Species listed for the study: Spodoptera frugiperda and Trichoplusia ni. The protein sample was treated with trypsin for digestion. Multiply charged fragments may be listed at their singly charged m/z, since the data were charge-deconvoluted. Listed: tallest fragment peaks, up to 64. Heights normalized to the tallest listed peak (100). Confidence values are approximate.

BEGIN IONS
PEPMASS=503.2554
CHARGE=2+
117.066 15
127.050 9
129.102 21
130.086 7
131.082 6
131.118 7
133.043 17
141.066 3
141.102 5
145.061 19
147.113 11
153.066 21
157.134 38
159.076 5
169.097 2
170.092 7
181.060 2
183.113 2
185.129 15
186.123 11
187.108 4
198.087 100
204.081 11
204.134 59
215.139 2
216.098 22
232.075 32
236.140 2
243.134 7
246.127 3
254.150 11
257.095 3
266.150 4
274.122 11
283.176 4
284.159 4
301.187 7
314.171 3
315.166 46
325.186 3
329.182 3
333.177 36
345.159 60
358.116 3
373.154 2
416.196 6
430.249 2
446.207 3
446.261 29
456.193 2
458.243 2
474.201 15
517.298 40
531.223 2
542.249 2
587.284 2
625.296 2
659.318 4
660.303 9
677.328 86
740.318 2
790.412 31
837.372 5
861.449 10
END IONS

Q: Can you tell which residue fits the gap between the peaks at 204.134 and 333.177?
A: The step is 129.043; glutamate (E) has residue mass 129.043 and matches it.

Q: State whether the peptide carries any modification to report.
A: Yes, this peptide has carbamidomethylation on C5.

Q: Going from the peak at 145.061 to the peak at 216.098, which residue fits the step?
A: For a gap of 71.037, the match is alanine (A), with residue mass 71.037.

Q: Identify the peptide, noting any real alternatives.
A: GSALC(cam)ALEGK (prob. 0.99)

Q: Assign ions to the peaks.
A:
* 198.087 = b3-H2O
* 677.328 = y6
* 345.159 = internal-ALC(cam)
* 204.134 = y2
* 315.166 = y3-H2O
* 517.298 = y5
* 157.134 = internal-AL-CO
* 333.177 = y3
* 232.075 = internal-C(cam)A
* 790.412 = y7
* 446.261 = y4
* 216.098 = b3
* 129.102 = y1-H2O
* 145.061 = b2
* 133.043 = Imm-C(cam)
* 185.129 = internal-AL
* 117.066 = a2
* 474.201 = internal-C(cam)ALE
* 186.123 = y2-H2O
* 204.081 = internal-C(cam)A-CO
* 147.113 = y1
* 274.122 = internal-LC(cam)
* 861.449 = y8
* 127.050 = b2-H2O
* 660.303 = y6-NH3
* 301.187 = a4
* 130.086 = y1-NH3
* 243.134 = internal-LE
* 131.082 = internal-SA-CO
* 416.196 = internal-ALC(cam)A
* 159.076 = internal-SA
* 659.318 = y6-H2O
* 187.108 = y2-NH3
* 314.171 = internal-ALE
* 141.066 = internal-SA-H2O
* 329.182 = b4
* 246.127 = internal-LC(cam)-CO
* 215.139 = internal-LE-CO
* 458.243 = internal-LC(cam)AL